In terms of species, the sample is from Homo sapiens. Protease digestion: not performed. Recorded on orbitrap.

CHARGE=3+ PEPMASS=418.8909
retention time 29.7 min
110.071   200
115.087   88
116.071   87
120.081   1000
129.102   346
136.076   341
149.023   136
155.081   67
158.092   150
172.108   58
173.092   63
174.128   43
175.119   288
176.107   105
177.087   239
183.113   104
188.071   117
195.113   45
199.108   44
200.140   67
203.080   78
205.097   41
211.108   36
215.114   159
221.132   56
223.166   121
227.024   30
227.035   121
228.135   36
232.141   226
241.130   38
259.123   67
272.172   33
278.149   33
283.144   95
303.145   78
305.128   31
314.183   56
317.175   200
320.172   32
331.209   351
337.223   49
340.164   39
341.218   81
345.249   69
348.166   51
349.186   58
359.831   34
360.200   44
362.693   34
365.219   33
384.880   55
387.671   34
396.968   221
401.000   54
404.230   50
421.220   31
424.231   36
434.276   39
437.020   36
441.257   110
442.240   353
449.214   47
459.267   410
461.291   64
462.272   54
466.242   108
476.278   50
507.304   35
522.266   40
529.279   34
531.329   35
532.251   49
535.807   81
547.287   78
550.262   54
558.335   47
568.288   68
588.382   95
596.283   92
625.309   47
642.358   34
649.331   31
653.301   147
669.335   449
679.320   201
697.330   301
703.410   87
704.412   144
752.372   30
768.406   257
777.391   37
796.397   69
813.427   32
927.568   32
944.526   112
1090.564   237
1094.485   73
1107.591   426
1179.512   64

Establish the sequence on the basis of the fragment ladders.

Converting the precursor at m/z 418.8909 (3+) to neutral mass gives 1253.651 Da.

y ions in order from the C-terminus, measured from water plus a proton (19.018):
y1 175.119: +156.101 = R
y2 232.141: +57.022 = G
y3 331.209: +99.068 = V
y4 459.267: +128.058 = Q
y5 558.335: +99.068 = V
y 944.526: +386.191 = a stretch that the mass alone does not identify
y 1107.591: +163.065 = Y
How far from the last y ion to MH+? 147.07 = F

b fragments, read from the N-terminus, starting with one proton (1.007):
b 596.283: +595.276 = a stretch that the mass alone does not identify
b 697.330: +101.047 = T
b 796.397: +99.067 = V

Across the two ladders, b 596.283 to the complement of y 944.526: 285.14 = possibly E + R, or V + W (order not shown)

Reading, N- to C-terminus: FY(285.14 Da)TVQVGR (unresolved stretches are given as masses).

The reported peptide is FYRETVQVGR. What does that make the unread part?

- RE: calculated 285.144, observed 285.14
Calculated mass 1253.652 Da; observed 1253.651 Da.

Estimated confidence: 0.99
Fragment assignments:
mz,ion
175.119,y1
232.141,y2
331.209,y3
459.267,y4
558.335,y5
944.526,y8
1107.591,y9
596.283,b4
697.330,b5
796.397,b6
158.092,y1-NH3
215.114,y2-NH3
314.183,y3-NH3
441.257,y4-H2O
442.240,y4-NH3
642.358,y6-NH3
1090.564,y9-NH3
679.320,b5-H2O
340.164,b5-H2O 2+
283.144,a2
568.288,a4
669.335,a5
768.406,a6
200.140,internal VQ-CO
228.135,internal VQ
320.172,internal YR
449.214,internal YRE
550.262,internal YRET
120.081,immonium F
136.076,immonium Y